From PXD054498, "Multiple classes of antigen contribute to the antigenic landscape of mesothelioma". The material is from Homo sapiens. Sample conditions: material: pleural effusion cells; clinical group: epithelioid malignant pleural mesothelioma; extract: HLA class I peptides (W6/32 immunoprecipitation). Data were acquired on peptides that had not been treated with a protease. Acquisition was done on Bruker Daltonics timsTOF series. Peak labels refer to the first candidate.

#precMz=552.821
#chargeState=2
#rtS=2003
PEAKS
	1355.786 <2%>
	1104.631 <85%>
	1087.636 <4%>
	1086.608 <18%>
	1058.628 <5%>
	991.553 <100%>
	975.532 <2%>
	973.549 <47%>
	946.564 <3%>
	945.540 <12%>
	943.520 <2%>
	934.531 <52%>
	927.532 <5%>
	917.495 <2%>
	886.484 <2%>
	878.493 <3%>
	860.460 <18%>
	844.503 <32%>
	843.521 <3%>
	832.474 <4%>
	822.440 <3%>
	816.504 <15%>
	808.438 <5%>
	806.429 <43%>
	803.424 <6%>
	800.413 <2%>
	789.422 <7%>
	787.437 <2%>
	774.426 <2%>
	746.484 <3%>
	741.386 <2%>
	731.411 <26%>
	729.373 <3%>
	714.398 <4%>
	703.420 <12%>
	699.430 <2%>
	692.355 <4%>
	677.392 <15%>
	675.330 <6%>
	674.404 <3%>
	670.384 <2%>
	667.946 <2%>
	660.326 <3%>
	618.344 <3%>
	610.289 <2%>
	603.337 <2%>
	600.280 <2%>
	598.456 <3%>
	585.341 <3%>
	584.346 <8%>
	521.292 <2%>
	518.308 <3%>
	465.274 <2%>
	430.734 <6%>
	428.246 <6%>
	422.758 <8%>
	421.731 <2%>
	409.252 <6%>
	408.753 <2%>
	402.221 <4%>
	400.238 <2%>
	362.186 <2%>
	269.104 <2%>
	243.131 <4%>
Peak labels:
521.292 y(4)
677.392 y(5)
806.429 y(6)
934.531 y(7)
991.553 y(8)
428.246 b(4)
584.346 b(5)
731.411 b(6)
844.503 b(7)
422.758 b(7)^2+
973.549 b(8)
243.131 y(2)-H2O
789.422 y(6)-NH3
917.495 y(7)-NH3
714.398 b(6)-NH3
703.420 a(6)
816.504 a(7)
945.540 a(8)
1104.631 precursor
585.341 b(5) isotope
First choice: LGKERFLEL
Confidence: confident, 99%
Elemental formula: C51H85N13O14
Theoretical neutral mass: 1103.6339 Da
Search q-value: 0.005
Protein match: Protein C-ets-2 (ETS2, P15036)
Protein positions: 142-150
Protein's organism: Homo sapiens